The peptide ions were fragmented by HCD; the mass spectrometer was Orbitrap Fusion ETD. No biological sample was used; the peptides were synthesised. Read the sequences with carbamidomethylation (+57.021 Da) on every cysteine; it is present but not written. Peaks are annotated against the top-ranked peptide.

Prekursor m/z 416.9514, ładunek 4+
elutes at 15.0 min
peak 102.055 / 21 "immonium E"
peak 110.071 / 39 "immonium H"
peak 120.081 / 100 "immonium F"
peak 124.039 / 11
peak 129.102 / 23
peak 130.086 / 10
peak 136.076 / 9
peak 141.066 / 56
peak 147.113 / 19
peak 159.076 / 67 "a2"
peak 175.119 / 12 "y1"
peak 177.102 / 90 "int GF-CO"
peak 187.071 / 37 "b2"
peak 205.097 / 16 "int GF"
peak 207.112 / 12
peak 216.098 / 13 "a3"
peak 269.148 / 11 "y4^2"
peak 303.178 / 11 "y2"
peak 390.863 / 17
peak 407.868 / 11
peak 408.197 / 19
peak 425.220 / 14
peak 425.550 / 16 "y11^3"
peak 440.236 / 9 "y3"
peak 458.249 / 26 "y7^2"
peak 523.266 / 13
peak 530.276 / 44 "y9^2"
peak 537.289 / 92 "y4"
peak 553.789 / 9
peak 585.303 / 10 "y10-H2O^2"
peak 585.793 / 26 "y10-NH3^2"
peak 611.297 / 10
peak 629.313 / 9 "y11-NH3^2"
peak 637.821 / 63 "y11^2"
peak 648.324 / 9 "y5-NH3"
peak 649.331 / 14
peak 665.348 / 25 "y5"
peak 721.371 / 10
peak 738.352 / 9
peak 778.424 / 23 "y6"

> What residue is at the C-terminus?
Residue: arginine (R).

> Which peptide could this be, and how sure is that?
- GEGFSQGSHLQPHQR (confidence 99%)

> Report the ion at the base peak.
Ion: immonium F. m/z: 120.081. Corresponds to the immonium ion of phenylalanine.